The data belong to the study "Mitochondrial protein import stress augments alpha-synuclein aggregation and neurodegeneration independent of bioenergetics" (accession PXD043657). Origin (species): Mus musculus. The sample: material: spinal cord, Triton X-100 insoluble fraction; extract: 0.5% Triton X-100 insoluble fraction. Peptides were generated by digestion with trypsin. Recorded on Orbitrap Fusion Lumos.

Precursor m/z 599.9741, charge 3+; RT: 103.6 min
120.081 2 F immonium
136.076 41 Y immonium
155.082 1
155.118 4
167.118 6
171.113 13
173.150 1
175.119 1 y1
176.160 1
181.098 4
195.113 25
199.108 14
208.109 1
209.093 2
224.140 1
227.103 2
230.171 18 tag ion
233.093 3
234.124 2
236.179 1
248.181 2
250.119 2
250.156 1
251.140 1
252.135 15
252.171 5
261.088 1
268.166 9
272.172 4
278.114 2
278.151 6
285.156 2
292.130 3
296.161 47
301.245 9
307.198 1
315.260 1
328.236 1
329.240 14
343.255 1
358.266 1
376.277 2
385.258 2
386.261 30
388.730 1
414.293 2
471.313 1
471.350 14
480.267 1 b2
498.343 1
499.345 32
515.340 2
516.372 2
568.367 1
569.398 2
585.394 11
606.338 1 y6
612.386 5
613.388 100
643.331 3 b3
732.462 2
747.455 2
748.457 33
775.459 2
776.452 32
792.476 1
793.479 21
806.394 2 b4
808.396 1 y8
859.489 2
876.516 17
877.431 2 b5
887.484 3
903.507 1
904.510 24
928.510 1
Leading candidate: [TMT6plex]-SYYYAISDFAVGGR (90%)
Mods: a TMT 6/10/11-plex tag on the N-terminus | Error: +3.8 ppm | Species: Mus musculus